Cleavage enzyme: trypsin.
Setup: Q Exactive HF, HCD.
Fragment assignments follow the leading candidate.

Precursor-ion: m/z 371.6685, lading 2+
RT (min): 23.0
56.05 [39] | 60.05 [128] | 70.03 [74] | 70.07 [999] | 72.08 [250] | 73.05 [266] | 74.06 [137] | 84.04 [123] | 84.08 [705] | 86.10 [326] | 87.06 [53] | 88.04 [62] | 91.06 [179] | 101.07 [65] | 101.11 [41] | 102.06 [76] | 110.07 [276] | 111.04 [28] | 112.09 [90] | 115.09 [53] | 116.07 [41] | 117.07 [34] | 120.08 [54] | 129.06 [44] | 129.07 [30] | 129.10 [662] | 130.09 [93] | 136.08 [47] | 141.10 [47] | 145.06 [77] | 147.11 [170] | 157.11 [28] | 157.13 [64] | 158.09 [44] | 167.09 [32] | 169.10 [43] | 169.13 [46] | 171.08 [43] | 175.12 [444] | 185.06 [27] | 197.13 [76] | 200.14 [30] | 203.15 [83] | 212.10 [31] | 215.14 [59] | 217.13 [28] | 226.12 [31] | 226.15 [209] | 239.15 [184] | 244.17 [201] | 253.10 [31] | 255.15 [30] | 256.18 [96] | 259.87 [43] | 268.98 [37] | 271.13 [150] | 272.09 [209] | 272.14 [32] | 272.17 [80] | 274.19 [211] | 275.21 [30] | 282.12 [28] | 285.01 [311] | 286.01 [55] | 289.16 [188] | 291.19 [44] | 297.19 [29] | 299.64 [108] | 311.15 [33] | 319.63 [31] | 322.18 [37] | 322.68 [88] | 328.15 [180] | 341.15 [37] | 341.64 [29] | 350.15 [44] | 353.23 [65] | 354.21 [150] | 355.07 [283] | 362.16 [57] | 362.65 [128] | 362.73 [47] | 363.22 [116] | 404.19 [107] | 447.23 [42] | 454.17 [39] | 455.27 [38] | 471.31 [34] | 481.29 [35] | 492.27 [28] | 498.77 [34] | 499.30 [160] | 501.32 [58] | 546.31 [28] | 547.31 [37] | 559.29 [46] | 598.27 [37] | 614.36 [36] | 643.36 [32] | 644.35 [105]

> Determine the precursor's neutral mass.
Subtract 1.00728 from the m/z and multiply the result by 2: 741.322 Da.

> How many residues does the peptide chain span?
It has 7 residues.

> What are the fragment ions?
y1+ (175.12); y2+ (289.16); y3+ (404.19); y4++ (271.13); y5+ (598.27); y5++ (299.64); y6++ (328.15); b2+ (145.06); b5+ (454.17); y1-H2O+ (157.11); y1-NH3+ (158.09); y2-NH3+ (272.14); y6-NH3++ (319.63); a1+ (60.05); a2+ (117.07); imm. N (87.06); imm. D (88.04); imm. H (110.07); imm. R-NH3 (112.09)

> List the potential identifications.
1. SGGHDNR	almost certain, 99%

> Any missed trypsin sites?
Missed sites: 0.

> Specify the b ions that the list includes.
b2 and b5.

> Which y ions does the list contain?
y1, y2, y3, y4, y5 and y6.

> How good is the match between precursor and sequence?
That is an error of +9.5 ppm, since the calculated m/z is 371.6650.